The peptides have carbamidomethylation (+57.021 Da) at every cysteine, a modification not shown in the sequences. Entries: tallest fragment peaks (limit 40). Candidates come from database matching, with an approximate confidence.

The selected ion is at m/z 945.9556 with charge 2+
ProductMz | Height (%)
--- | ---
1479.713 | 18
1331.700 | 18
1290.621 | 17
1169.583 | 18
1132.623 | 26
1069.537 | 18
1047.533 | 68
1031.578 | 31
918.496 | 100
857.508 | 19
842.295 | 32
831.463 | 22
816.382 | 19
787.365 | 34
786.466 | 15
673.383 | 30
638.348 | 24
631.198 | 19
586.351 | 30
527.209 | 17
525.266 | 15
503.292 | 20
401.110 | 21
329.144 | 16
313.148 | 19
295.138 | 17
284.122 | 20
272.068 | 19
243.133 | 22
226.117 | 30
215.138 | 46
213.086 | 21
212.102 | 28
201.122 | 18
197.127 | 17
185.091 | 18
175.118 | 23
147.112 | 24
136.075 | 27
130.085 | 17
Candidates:
1) IFGPGENEPLSLEETMK (90%)
Modified residues: none | Calculated mass: 1889.9081 Da | Mass error: -6.0 ppm | Intensity explained: 16% | Bond coverage: 4 of 16 | Taxon: Sparus aurata
Peak identities:
- 130.09: y1-17
- 147.11: y1
- 787.37: y14^2
- 1047.53: y9
- 1290.62: y11

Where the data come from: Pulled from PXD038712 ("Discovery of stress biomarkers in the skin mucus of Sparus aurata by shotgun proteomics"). organism=Sparus aurata. Experimental condition: material: skin mucus; treatment: hypoxia. The protein sample was treated with trypsin for digestion. Acquisition instrument: Q Exactive.